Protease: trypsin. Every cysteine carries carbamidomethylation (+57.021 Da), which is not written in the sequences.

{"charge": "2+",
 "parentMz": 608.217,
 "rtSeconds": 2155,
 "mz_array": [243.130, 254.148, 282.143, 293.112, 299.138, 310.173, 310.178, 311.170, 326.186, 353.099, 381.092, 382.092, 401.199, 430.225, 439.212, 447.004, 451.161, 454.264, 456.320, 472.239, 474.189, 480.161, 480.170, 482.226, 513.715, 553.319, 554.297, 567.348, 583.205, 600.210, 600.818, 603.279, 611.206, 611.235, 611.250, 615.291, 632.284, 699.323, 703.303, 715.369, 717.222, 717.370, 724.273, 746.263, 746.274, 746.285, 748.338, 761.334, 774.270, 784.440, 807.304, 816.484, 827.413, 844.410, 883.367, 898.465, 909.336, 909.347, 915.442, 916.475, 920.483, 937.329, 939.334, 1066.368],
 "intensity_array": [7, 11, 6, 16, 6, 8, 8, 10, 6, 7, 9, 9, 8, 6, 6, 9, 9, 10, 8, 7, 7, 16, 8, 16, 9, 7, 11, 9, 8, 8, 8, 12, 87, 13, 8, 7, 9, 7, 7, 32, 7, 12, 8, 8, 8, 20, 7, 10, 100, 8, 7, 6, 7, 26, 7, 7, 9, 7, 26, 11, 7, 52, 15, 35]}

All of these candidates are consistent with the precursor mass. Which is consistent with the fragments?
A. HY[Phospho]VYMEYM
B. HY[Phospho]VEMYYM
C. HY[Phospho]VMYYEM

Answer: C, HY[Phospho]VMYYEM.

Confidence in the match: 98%
Explained peaks:
* 353.10 = a2
* 381.09 = b2
* 480.16 = b3
* 583.21 = a4
* 611.21 = b4
* 746.27 = a5
* 774.27 = b5
* 909.34 = a6
* 937.33 = b6
* 1066.37 = b7